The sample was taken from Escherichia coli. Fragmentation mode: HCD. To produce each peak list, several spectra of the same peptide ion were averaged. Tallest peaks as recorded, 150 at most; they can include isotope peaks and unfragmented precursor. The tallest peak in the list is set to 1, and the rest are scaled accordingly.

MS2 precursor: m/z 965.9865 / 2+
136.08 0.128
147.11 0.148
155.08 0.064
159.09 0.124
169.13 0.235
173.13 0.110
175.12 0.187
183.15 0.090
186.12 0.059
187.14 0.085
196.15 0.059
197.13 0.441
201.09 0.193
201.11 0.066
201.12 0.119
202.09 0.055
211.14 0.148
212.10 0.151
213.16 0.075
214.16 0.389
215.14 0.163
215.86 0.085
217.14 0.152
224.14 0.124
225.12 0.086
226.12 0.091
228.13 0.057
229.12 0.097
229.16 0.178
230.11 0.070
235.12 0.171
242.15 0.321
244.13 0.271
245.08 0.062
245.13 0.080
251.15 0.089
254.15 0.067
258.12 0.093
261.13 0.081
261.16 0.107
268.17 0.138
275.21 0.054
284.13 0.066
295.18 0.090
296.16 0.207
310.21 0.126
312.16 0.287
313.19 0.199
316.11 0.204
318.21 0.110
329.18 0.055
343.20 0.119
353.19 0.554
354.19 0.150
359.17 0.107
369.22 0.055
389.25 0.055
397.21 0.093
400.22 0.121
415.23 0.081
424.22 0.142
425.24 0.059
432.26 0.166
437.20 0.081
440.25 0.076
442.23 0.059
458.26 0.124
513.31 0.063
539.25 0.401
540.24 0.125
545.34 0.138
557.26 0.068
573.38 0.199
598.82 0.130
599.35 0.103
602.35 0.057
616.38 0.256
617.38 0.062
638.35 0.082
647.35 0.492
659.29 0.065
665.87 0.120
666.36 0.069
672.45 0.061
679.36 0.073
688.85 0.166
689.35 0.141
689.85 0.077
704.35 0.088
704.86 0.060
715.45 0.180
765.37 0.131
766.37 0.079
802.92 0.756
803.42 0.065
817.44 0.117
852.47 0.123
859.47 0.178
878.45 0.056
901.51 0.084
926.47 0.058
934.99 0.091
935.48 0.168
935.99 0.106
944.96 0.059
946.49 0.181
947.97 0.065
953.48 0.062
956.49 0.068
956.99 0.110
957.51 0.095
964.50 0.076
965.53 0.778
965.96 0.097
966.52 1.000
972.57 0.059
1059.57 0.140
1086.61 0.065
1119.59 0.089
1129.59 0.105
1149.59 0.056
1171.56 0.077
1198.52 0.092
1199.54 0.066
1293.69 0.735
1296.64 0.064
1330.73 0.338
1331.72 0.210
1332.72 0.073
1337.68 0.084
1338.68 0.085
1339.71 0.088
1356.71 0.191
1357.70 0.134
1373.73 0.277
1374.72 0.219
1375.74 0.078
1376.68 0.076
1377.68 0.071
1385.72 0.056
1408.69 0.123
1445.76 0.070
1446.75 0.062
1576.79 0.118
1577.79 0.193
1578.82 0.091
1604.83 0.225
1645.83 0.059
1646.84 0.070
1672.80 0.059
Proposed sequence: QLAE[+43.9898]DPFNNWVALNKK (probable, 90%)
Mods: carboxylation on E4 | Molecular formula: C87H131N23O27 | Calculated mass: 1929.9585 Da | Bond coverage: 11 of 15 | Protein match: Small ribosomal subunit protein bS1 (rpsA, P0AG67) | Protein positions: 435-450
Annotation: 147.11 (y1); 159.09 (immonium W); 214.16 (a2); 224.14 (b2-18); 225.12 (b2-17); 242.15 (b2); 275.21 (y2); 295.18 (b3-18); 296.16 (b3-17); 313.19 (b3); 389.25 (y3); 573.38 (y5); 665.87 (y11^2); 666.36 (y11^2+i); 672.45 (y6); 956.99 (parent-18^2); 972.57 (y8); 1086.61 (y9); 1330.73 (y11); 1331.72 (y11+i); 1332.72 (y11+2i); 1445.76 (y12); 1446.75 (y12+i); 1672.80 (y14-17)